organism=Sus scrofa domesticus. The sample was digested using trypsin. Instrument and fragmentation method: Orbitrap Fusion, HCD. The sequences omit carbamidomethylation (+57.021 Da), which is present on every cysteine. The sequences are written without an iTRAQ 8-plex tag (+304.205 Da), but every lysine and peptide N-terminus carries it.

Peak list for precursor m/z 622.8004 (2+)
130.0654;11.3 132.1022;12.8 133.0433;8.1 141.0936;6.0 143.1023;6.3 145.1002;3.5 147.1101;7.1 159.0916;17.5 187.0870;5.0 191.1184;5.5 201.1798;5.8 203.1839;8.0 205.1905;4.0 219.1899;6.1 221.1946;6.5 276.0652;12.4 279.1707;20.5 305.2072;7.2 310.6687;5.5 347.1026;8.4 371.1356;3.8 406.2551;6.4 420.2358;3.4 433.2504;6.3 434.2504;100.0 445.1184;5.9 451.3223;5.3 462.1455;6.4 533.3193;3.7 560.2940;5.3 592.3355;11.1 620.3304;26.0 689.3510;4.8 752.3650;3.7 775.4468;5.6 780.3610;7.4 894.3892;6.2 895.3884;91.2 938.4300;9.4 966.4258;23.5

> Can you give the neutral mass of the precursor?
First m/z − 1.00728, then × 2: 1243.586 Da.

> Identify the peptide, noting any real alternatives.
EWCDAFL
Probability correct: 99%

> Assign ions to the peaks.
mz,ion
434.2504,b1
895.3884,b4
620.3304,b2
966.4258,b5
279.1707,y2
159.0916,imm. W
132.1022,y1
276.0652,internal CD
592.3355,a2
938.4300,a5
347.1026,internal CDA
133.0433,imm. C(cam)
780.3610,b3
462.1455,internal WCD
406.2551,a1
752.3650,a3

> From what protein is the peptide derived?
Barrier-to-autointegration factor (BANF1, A0A4X1UGA0), residues 83 to 89.

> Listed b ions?
b1, b2, b3, b4 and b5.

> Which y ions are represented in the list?
y1 and y2.

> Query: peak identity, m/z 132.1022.
What appears at m/z 132.1022 is y1, namely the last residue (L), charge 1+.